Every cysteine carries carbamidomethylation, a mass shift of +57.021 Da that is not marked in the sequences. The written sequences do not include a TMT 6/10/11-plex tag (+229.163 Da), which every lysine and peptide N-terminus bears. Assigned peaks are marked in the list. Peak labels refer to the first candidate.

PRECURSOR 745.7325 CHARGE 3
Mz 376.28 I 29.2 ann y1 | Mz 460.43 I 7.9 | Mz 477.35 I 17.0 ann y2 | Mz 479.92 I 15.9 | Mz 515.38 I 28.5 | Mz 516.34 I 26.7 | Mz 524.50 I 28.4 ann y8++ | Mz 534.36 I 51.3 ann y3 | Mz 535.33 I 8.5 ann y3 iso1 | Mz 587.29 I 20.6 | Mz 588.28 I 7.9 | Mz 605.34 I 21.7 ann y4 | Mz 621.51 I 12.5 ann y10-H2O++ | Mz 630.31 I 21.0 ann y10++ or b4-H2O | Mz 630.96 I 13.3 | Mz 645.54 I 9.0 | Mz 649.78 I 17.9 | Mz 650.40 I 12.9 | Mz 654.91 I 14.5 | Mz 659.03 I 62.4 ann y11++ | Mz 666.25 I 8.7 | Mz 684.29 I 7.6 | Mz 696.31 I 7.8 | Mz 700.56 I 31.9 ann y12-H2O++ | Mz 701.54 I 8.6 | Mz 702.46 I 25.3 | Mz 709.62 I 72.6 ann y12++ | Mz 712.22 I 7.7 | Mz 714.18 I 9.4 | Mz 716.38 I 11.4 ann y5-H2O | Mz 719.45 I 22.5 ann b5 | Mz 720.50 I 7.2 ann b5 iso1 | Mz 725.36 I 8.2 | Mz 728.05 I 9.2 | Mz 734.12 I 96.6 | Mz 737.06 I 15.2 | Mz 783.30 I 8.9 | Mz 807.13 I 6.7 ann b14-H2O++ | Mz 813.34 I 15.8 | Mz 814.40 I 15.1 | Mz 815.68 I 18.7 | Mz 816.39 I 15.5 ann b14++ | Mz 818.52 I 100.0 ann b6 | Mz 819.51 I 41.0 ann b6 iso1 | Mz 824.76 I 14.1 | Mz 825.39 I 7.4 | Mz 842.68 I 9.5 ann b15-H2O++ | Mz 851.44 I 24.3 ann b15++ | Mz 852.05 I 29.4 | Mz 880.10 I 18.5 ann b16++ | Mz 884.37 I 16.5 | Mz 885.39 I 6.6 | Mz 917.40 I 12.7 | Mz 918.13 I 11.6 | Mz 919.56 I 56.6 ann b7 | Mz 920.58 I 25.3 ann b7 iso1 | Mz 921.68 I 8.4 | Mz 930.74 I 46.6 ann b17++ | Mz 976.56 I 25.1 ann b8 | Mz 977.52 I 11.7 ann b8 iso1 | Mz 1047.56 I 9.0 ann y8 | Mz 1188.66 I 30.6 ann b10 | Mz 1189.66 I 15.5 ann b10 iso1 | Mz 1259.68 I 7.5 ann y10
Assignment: LTFGAVTGPDPSEEAGTK
Est. probability: 99%
Modified residues: only the fixed ones | Formula: C93[13C]8H161N21[15N]2O33 | Error: -3.6 ppm | Share of listed intensity explained: 61% | Cleavages seen: 9 of 17 | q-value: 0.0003 | Source protein: Protein-glutamine gamma-glutamyltransferase 2 (Tgm2, Q9WVJ6) | Protein's organism: Rattus norvegicus | Residues whose order the peaks leave open: L1-A5, P9-D10, P11-E14

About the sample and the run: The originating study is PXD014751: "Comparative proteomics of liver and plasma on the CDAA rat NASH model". The sample derives from Rattus norvegicus. Conditions of this sample: strain: Han Wistar (RjHan:WI); time: 12 weeks on diet; diet: CDAA and CSAA animals mixed in one TMT plex. Enzyme used for proteolysis: trypsin. For these measurements the instrument was Orbitrap Fusion Lumos and fragmentation was done by CID. MS2 resolution: low (0.5 m/z tolerance).